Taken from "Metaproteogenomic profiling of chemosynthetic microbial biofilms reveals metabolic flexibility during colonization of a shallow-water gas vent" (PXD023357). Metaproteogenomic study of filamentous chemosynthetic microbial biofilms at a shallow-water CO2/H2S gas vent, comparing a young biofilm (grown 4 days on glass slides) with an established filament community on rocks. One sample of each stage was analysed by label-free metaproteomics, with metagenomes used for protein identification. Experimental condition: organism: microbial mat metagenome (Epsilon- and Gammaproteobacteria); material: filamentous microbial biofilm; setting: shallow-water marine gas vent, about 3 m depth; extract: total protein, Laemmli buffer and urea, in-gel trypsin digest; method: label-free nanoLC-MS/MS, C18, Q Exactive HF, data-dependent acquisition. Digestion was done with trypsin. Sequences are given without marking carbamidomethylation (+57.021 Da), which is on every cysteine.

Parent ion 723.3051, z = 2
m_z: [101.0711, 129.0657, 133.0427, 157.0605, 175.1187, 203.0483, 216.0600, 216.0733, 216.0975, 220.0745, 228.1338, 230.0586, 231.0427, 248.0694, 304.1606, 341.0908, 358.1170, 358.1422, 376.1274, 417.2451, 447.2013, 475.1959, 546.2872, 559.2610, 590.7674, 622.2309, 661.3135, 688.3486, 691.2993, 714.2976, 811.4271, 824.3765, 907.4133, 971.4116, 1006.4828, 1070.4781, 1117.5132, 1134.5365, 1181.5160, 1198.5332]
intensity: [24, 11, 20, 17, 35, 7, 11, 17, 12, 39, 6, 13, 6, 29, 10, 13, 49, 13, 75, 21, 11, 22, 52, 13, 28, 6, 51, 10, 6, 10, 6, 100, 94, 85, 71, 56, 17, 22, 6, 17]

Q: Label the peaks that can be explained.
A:
175.1187 y1 +R
304.1606 y2 +E
417.2451 y3 +L
546.2872 y4 +E
661.3135 y5 +D
824.3765 y6 +Y
971.4116 y7 +M[Oxidation]
1070.4781 y8 +V
1198.5332 y9 +Q
248.0694 b2 +CS
376.1274 b3 +Q
475.1959 b4 +V
622.2309 b5 +M[Oxidation]
907.4133 y7-CH4SO
1006.4828 y8-CH4SO
1134.5365 y9-CH4SO
1181.5160 y9-NH3
590.7674 y9-H2O^2
230.0586 b2-H2O
358.1170 b3-H2O
133.0427 a1
220.0745 a2
447.2013 a4
714.2976 precursor-H2O^2
216.0975 SQ internal
228.1338 QV internal
101.0711 immonium Q

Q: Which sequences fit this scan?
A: CSQVM[Oxidation]YDELER
Match confidence: high

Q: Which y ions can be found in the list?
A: y1, y2, y3, y4, y5, y6, y7, y8 and y9.